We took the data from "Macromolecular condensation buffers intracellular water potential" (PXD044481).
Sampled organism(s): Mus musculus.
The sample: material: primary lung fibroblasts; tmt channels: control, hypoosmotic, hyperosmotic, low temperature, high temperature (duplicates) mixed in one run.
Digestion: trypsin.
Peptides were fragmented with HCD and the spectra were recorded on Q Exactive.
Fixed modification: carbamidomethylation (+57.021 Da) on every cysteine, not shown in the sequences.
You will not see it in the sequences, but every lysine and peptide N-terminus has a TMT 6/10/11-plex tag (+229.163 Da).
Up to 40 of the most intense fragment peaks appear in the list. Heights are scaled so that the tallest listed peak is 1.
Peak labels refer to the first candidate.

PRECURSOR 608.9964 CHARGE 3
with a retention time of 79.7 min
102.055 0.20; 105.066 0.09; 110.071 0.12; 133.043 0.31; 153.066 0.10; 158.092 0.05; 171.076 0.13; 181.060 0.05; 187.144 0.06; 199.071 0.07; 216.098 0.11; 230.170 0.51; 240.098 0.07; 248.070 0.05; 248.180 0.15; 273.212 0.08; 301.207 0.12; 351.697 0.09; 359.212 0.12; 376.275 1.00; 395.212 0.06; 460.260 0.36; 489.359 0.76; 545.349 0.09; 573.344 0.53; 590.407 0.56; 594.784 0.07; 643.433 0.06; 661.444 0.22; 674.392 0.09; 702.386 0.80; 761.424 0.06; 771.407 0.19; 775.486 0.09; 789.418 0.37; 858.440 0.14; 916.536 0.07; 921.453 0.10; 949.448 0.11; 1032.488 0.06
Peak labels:
376.275 y1
702.386 b4
489.359 y2
590.407 y3
573.344 b3
230.170 intact tag
789.418 b5
460.260 b2
133.043 Imm-C(cam)
661.444 y4
102.055 Imm-E
771.407 b5-18
359.212 b1
216.098 int TN
949.448 b6
921.453 a6
674.392 a4
775.486 y5
545.349 a3
643.433 y4-18
761.424 a5
1032.488 b7-18
248.070 int SC
Interpretation: ETLESCTNATLK
P(correct): 99%
Also possible: none found
Theoretical neutral mass: 1823.9705 Da | Error: -1.7 ppm | Species: Mus musculus | Order taken from the database: none